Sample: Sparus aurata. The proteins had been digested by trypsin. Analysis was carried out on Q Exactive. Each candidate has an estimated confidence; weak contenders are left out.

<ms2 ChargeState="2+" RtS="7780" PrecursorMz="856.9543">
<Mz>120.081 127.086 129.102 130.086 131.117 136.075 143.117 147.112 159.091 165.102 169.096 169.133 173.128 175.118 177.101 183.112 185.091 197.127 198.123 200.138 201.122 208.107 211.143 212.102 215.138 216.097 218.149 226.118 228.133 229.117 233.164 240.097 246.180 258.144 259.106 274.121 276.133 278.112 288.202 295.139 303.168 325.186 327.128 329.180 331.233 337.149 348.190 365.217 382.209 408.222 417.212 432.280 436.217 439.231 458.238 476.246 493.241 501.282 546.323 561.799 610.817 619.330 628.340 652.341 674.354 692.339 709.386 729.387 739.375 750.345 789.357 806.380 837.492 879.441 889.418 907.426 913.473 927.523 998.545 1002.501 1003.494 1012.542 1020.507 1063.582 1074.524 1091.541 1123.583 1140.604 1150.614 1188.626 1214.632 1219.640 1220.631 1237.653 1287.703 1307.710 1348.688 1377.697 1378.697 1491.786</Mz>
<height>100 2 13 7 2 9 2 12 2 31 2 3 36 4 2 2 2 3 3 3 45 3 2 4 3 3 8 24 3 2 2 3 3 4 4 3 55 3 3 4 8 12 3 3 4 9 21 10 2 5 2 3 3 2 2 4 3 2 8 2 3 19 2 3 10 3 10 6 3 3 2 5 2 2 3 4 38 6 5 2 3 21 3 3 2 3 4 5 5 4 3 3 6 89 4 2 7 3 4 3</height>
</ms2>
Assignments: y1 +K at 147.112; y2 +A at 218.149; y3 +L at 331.233; y4 +T at 432.280; y5 +N at 546.323; y6 +Y at 709.386; y8 +GF at 913.473; y9 +V at 1012.542; y10 +Q at 1140.604; y11 +P at 1237.653; y11++ at 619.330; b2 +SL at 201.122; b3 +F at 348.190; b4 +Q at 476.246; y1-H2O at 129.102; y1-NH3 at 130.086; y2-H2O at 200.138; y10-NH3 at 1123.583; y10-H2O++ at 561.799; y11-H2O at 1219.640; y11-NH3 at 1220.631; y11-NH3++ at 610.817; y12-NH3 at 1348.688; y12-H2O++ at 674.354; b2-H2O at 183.112; b4-H2O at 458.238; a2 at 173.128; TL-H2O internal at 197.127; QP-CO internal at 198.123; TL internal at 215.138; NT internal at 216.097; QP internal at 226.118; QV internal at 228.133; FQ internal at 276.133; YN internal at 278.112; PQV internal at 325.186; NTL internal at 329.180; PQVG internal at 382.209; PQVGFY internal at 692.339; imm. F at 120.081; imm. Y at 136.075
Match: SLFQPQVGFYNTLAK
Est. probability: 99%
Modified residues: none
Formula: C81H121N19O22
Precursor mass error: +0.4 ppm
Share of listed intensity explained: 73%
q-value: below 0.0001
Protein: SEC24 homolog C, COPII coat complex component (sec24c, A0A671WJJ9)
Position in protein: 834-848
Precursor neutral mass: 1711.894 Da
Order not fixed by the main ion series: S1-L2, G8-F9